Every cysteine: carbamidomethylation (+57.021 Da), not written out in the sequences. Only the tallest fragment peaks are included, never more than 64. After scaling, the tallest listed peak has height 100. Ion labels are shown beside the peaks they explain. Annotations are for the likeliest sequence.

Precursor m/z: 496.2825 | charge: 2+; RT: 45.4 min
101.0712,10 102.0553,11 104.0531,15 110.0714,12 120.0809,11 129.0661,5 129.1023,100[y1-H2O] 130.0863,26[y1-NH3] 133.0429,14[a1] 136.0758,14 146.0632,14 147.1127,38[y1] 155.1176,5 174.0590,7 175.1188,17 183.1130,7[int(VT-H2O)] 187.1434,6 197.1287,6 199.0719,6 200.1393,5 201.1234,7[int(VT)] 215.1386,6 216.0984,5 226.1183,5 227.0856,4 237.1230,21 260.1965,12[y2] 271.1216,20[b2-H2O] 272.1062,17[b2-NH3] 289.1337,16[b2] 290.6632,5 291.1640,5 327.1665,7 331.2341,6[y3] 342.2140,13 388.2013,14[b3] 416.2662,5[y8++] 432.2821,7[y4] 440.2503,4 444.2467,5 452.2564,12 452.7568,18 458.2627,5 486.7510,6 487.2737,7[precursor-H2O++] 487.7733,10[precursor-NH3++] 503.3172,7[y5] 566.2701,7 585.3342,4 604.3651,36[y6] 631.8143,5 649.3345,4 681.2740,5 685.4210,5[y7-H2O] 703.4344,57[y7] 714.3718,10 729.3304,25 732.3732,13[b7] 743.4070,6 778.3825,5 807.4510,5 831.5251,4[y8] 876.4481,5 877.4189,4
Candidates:
#1 CKVTATALK, 99%
Modifications: only the fixed ones | Chemical formula: C42H78N12O13S | Error: -2.8 ppm | Intensity explained: 55% | Protein: Pre-rRNA-processing protein TSR2 homolog (TSR2, Q969E8) | Residues: 120-128 | Observed mass: 990.550 Da | Order taken from the database: none

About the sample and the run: Material from Homo sapiens was analysed. The sample: material: cell line; strain: PEO1. Digestion protease: trypsin. Ion dissociation was performed by HCD.